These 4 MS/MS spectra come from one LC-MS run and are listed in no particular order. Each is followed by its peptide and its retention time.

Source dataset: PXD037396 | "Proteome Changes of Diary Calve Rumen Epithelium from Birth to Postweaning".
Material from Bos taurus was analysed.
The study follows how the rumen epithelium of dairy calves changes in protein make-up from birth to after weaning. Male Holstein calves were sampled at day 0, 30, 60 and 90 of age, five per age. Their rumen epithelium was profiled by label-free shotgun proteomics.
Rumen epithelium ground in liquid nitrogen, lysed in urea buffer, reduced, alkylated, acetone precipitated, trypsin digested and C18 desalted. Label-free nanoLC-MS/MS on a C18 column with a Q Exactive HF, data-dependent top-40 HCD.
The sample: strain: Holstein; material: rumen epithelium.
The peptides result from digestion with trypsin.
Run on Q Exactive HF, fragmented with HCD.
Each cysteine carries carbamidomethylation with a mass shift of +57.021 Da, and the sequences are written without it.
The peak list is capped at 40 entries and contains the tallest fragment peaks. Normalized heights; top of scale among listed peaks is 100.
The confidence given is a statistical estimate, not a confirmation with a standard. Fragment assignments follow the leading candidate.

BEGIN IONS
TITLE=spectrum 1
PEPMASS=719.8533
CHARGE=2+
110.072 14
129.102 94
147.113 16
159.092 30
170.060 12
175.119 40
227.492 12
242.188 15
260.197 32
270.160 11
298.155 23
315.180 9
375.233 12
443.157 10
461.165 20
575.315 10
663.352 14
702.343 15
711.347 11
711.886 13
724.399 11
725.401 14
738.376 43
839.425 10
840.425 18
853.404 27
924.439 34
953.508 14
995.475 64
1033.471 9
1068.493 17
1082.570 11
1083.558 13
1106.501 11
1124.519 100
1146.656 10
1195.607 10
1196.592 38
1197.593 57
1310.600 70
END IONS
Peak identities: y1 +R (175.119); y3 +SL (375.233); y5 +AE (575.315); y6 +Y (738.376); y7 +D (853.404); y8 +A (924.439); y9 +A (995.475); y10 +E (1124.519); y11 +W (1310.600); b2 +KW (315.180); y10-H2O (1106.501); b2-NH3 (298.155); immonium W (159.092)
Candidate peptides:
#1 KWEAADYAESLR	0.99
RT (min): 32.4

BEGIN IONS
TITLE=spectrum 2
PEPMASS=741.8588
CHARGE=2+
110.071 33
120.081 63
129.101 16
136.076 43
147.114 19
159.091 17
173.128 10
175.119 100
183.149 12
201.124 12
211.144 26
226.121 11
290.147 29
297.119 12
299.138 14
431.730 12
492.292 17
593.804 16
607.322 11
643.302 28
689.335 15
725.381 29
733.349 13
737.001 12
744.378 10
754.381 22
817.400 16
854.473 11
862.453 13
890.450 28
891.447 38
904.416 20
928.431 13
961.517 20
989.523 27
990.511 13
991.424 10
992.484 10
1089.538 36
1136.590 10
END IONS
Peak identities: y1 +R (175.119); y4 +FLG (492.292); y5 +D (607.322); y6 +F (754.381); y7 +H (891.447); y8 +T (992.484); y9 +P (1089.538); y10++ +P (593.804); b3 +(-17.03)-QQG (297.119); b9 (991.424); prec-NH3++ (733.349); immonium H (110.071); immonium F (120.081)
Candidate peptides:
#1 (-17.03)-QQGPPTHFDFLGR	0.99
RT (min): 47.1

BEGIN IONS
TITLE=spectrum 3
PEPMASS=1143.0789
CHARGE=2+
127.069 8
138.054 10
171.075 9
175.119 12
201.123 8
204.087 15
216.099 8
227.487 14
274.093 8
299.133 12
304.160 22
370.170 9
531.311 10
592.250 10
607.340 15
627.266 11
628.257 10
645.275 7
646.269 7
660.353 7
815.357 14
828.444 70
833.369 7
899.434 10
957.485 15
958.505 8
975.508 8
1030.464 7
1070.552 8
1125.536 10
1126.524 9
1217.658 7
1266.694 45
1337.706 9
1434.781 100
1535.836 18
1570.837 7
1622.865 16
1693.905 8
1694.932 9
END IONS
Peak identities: y5 (531.311); y6 +E (660.353); y8 +PA (828.444); y9 +E (957.485); y10 +I (1070.552); y12 +PV (1266.694); y13 +A (1337.706); y14 +P (1434.781); y15 +T (1535.836); y16 +S (1622.865); y17 +A (1693.905); b6 (592.250); y2-NH3 (201.123); b7-H2O (645.275); b7-NH3 (646.269); b9-H2O (833.369); internal PAPVIE (607.340)
Candidate peptides:
#1 SSTSQTASTPAPVIEPAEAIEAK	0.99
RT (min): 37.5

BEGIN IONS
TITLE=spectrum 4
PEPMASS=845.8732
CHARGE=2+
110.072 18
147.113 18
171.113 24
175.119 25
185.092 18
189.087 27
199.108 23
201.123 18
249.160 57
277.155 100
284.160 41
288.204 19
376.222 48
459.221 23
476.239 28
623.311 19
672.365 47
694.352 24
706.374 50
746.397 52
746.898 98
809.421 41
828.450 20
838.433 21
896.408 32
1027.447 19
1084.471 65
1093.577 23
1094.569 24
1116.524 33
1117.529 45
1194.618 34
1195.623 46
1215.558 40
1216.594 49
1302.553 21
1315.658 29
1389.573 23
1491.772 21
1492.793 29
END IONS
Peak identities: y1 +K (147.113); y5 (623.311); y6 +A (694.352); y8 +SD (896.408); y9 +M (1027.447); y10 +G (1084.471); y12 +SM (1302.553); y13 +S (1389.573); b2 +ST (189.087); b5 +LSS (476.239); y4-NH3 (459.221); b3-H2O (284.160)
Candidate peptides:
#1 STLSSMGMSDAFNQSK	0.99
RT (min): 36.6